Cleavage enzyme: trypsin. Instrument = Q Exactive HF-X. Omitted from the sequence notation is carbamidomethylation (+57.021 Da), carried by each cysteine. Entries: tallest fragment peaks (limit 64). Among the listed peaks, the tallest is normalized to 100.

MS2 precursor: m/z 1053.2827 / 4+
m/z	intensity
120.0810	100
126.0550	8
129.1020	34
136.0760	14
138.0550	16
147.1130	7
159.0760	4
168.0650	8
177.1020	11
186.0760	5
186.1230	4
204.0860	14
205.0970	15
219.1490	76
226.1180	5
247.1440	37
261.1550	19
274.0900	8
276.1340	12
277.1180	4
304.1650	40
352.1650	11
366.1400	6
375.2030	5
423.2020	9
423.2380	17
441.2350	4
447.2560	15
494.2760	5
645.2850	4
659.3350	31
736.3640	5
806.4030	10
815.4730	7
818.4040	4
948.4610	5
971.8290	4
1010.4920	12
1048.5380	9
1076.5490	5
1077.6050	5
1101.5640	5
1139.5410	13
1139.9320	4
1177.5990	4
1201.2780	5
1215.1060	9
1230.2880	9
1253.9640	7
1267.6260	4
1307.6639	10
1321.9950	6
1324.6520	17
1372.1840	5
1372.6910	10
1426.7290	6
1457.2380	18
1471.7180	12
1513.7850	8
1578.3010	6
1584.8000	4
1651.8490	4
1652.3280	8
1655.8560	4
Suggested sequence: VFGFASADLFEIGLEGKGFEPTLEALFGKEGFFPDSVNK, 99%
Calculated monoisotopic mass: 4209.0987 Da
Precursor mass error: +0.7 ppm
Cleavages seen: 26 of 38
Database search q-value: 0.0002
Observed mass: 4209.102 Da
Order not shown by the fragments: V1-F2, D8-L9, G13-L14, G16-K17, G18-E20, P21-E24, G31-F32, P34-D35, S36-V37
Peak identities:
- 120.0810: imm. F
- 129.1020: y_1-H2O
- 147.1130: y_1
- 159.0760: internal AS
- 177.1020: internal FG-CO
- 186.1230: internal GK
- 205.0970: internal FG
- 219.1490: a_2
- 247.1440: b_2
- 261.1550: y_2
- 276.1340: internal GFA
- 277.1180: internal FE
- 304.1650: b_3
- 352.1650: internal FGF
- 423.2020: internal FGFA
- 441.2350: internal EPTL
- 447.2560: y_4
- 659.3350: y_6
- 736.3640: y_13^2+
- 806.4030: y_7
- 971.8290: y_27^3+
- 1010.4920: y_9
- 1048.5380: y_19^2+
- 1101.5640: y_30^3+
- 1139.5410: y_10
- 1177.5990: y_32^3+
- 1201.2780: y_33^3+
- 1215.1060: y_22^2+
- 1230.2880: y_34^3+
- 1253.9640: y_35^3+
- 1267.6260: y_11
- 1307.6639: y_24^2+
- 1321.9950: y_37^3+
- 1324.6520: y_12
- 1372.1840: y_25^2+
- 1372.6910: y_25^2+ 13C
- 1457.2380: y_27^2+
- 1471.7180: y_13
- 1513.7850: y_28^2+
- 1578.3010: y_29^2+
- 1584.8000: y_14
- 1651.8490: y_30^2+
- 1655.8560: y_15